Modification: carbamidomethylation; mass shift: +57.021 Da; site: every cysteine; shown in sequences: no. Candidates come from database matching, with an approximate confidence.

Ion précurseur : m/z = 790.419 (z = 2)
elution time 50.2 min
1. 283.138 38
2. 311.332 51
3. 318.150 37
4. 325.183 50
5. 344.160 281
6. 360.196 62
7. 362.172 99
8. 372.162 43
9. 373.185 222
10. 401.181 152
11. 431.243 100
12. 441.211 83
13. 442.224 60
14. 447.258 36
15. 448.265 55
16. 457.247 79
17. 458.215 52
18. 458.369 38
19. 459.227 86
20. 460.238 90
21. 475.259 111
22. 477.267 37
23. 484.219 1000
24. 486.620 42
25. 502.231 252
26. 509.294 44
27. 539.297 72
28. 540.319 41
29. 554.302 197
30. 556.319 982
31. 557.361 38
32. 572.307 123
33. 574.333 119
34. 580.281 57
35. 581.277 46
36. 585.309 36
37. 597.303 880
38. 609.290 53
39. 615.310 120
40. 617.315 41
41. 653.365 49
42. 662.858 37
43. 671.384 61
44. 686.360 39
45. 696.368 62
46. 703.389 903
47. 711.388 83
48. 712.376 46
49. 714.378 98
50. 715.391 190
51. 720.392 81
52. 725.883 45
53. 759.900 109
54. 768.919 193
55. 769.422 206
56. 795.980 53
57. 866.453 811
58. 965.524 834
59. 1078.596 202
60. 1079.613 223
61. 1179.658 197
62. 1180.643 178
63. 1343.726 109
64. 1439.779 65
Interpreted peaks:
  360.196 y3 +QGR
  556.319 y5 +PV
  703.389 y6 +F
  866.453 y7 +Y
  965.524 y8 +V
  1078.596 y9 +I
  1179.658 y10 +T
  1439.779 y12 +PY
  720.392 y12++
  401.181 b3 +[+43.0058]-PPY
  502.231 b4 +T
  615.310 b5 +I
  714.378 b6 +V
  539.297 y5-NH3
  686.360 y6-NH3
  662.858 y11-H2O++
  711.388 y12-H2O++
  484.219 b4-H2O
  597.303 b5-H2O
  696.368 b6-H2O
  373.185 a3
  344.160 internal PYT-H2O
  362.172 internal PYT
  475.259 internal PYTI
Candidate: [+43.0058]-PPYTIVYFPVQGR
Assignment confidence: fairly high
Alternatives: none found
Calculated mass: 1578.8195 Da | Explained intensity: 70% | Bonds covered: 8 of 12 | Observed mass: 1578.823 Da

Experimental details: The sample was obtained from Ovis aries. Peptides were produced with trypsin as the protease. Mass spectrometer used: timsTOF Pro.